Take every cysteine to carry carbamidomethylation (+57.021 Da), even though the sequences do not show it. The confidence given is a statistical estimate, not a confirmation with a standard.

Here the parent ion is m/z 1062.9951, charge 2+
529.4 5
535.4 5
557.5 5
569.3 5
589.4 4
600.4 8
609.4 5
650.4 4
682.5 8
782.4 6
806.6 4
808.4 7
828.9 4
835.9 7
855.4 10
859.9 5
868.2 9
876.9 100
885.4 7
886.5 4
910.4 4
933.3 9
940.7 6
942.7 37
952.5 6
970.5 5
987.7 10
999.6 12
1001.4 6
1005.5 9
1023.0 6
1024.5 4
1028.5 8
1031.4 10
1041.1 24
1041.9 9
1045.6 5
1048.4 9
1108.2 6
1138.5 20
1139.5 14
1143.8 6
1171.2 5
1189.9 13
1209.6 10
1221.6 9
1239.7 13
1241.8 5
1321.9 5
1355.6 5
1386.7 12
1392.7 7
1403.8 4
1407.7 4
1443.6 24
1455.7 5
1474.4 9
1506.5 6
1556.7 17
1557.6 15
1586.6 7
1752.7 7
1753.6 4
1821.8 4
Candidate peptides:
1. LQMPVLGM[+15.9949]TPADDFCQGTK - 99%
Modifications: oxidation on M8 | Molecular formula: C90H145N23O30S3 | Calculated mass: 2123.9690 Da | Share of listed intensity explained: 52% | Protein's organism: Rattus norvegicus | Measured neutral mass: 2123.976 Da | Order not fixed by the main ion series: L1-Q2, P4-V5, P10-D12, D13-K19
Assignments: 855.4 y7; 1138.5 y10; 1239.7 y11; 1386.7 y12; 1443.6 y13; 1556.7 y14; 1752.7 y16; 876.9 y16²⁺; 942.7 y17²⁺; 569.3 b5; 682.5 b6; 987.7 b9; 952.5 y8-H2O; 1024.5 y9-NH3; 1221.6 y11-H2O; 868.2 y16-H2O²⁺ or b8-H2O; 1139.5 y10 13C; 1557.6 y14 13C; 1753.6 y16 13C

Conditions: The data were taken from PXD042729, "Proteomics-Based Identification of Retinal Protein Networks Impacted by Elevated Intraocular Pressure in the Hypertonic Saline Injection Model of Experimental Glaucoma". Species: Rattus norvegicus. Retinal protein extraction, reduction, alkylation and trypsin digestion; nanoLC on a 15 cm EASY-Spray PepMap C18 column with a 2 h gradient; data-dependent CID MS/MS on an LTQ Orbitrap Velos Pro; two technical repeats per sample. Sample details: strain: Brown Norway; material: retina; health: ocular hypertension; treatment: hypertonic saline episcleral vein injection; time: 3 weeks after ocular hypertension. The protein sample was treated with trypsin for digestion. Tandem mass spectra were obtained on LTQ Orbitrap Velos. The fragment scans are low resolution (about ±0.5 m/z).